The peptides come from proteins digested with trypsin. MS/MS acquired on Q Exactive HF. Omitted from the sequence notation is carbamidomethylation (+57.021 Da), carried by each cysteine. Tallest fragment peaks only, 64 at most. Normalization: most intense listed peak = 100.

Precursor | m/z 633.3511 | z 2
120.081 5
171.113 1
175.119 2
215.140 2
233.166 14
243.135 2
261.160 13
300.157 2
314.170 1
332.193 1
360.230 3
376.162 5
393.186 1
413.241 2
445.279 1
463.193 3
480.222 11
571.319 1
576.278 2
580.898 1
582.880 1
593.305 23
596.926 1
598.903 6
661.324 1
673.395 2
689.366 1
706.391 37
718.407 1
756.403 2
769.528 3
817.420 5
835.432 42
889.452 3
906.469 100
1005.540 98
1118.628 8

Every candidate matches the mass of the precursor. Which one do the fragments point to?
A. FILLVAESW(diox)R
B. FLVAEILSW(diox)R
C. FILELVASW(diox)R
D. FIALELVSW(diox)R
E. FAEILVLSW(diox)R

Chosen: B (FLVAEILSW(diox)R). Matched b and y ions by option: 6 for A, 12 for B, 6 for C, 8 for D and 6 for E.

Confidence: very likely
Marked peaks: 175.119 [y1 +R], 393.186 [y2 +W(diox)], 480.222 [y3 +S], 593.305 [y4 +L], 706.391 [y5 +I], 835.432 [y6 +E], 906.469 [y7 +A], 1005.540 [y8 +V], 1118.628 [y9 +L], 261.160 [b2 +FL], 360.230 [b3 +V], 673.395 [b6 +AEI], 376.162 [y2-17], 463.193 [y3-17], 576.278 [y4-17], 689.366 [y5-17], 817.420 [y6-18], 889.452 [y7-17], 233.166 [a2], 171.113 [internal-VA], 215.140 [internal-EI-28], 243.135 [internal-EI], 300.157 [internal-VAE], 314.170 [internal-AEI], 413.241 [internal-LVAE], 120.081 [immonium F]